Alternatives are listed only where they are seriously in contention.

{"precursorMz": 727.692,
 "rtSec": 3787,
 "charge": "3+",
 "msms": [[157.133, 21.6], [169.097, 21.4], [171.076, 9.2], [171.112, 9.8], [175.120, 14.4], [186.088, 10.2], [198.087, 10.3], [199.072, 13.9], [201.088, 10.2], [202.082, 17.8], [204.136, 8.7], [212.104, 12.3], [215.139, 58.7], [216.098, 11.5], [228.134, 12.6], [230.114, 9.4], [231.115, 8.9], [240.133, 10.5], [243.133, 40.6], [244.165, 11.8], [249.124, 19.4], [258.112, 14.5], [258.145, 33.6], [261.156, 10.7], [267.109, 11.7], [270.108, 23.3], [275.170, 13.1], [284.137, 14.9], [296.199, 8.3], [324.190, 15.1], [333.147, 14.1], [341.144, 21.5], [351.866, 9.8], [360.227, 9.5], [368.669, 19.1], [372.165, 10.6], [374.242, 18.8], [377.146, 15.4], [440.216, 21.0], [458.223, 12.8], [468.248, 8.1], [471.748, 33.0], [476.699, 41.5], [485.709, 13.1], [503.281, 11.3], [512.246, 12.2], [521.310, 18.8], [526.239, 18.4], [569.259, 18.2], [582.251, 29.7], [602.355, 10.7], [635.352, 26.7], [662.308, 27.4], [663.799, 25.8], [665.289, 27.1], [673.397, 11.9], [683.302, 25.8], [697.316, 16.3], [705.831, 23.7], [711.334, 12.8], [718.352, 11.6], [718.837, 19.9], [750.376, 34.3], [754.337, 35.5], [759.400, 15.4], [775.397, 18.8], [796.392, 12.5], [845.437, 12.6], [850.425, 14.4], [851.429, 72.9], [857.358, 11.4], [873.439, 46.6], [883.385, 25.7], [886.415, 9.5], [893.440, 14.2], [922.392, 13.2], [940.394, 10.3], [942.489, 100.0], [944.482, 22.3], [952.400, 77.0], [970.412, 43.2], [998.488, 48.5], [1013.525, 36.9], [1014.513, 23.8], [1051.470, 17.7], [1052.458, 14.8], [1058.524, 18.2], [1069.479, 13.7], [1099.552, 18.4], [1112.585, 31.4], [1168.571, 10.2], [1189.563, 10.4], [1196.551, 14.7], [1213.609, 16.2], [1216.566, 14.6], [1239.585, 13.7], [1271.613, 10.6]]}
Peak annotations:
374.242 y3 +QVK
503.281 y4 +E
602.355 y5 +V
845.437 y7 +NE
942.489 y8 +P
471.748 y8++
1013.525 y9 +A
1112.585 y10 +V
267.109 b2 +HE
582.251 b5 +TDV
683.302 b6 +T
754.337 b7 +A
883.385 b8 +E
970.412 b9 +S
485.709 b9++
1069.479 b10 +V
1239.585 b12 +VA
665.289 b6-H2O
333.147 b6-H2O++
368.669 b7-H2O++
952.400 b9-H2O
476.699 b9-H2O++
1051.470 b10-H2O
526.239 b10-H2O++
341.144 int. PNE
440.216 int. PNEV
569.259 int. PNEVE
697.316 int. PNEVEQ
Candidate: HETDVTAESVVAPNEVEQVK
ID confidence: probable, 95%
Alternatives: none in contention
Mods: none
Molecular formula: C92H149N25O36
Theoretical neutral mass: 2180.0597 Da
Bond coverage: 13 of 19
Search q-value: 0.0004
Protein match: Phosphoribosylaminoimidazole-succinocarboxamide synthase (purC, Q1LR36)
Residues: 76-95
Measured neutral mass: 2180.054 Da
Peptide ends: one end was not made by the enzyme
Order not shown by the fragments: H1-E2, T3-V5, N14-E15, Q18-K20

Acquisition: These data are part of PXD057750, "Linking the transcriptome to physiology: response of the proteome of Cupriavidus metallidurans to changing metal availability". The sample is from Cupriavidus metallidurans CH34. Proteins were cut into peptides with trypsin. The instrument in this experiment was Orbitrap Exploris 480; ions were fragmented by HCD.